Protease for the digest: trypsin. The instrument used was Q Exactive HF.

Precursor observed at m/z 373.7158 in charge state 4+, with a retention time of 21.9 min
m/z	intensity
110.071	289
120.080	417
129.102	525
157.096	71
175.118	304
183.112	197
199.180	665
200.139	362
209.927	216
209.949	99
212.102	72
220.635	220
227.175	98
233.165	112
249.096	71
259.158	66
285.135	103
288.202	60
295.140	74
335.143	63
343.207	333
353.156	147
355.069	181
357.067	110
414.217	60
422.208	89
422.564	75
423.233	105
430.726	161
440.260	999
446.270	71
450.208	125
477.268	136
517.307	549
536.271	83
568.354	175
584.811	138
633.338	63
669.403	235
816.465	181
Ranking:
  LIPSQHFTKPPAR [near certain]
Chemical formula: C69H110N20O17; Calculated monoisotopic mass: 1490.8358 Da; Bond coverage: 9 of 12; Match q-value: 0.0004; Stretches of unproven order: S4-Q5, P11-A12
Interpreted peaks: 175.118 = y1, 343.207 = y3, 440.260 = y4, 220.635 = y4^2+, 568.354 = y5, 669.403 = y6, 816.465 = y7, 477.268 = y8^2+, 584.811 = y10^2+, 633.338 = y11^2+, 422.564 = y11^3+, 227.175 = b2, 423.233 = y4-NH3, 199.180 = a2, 285.135 = int(HF), 335.143 = int(SQH-H2O), 353.156 = int(SQH), 450.208 = int(PSQH), 110.071 = imm H, 120.080 = imm F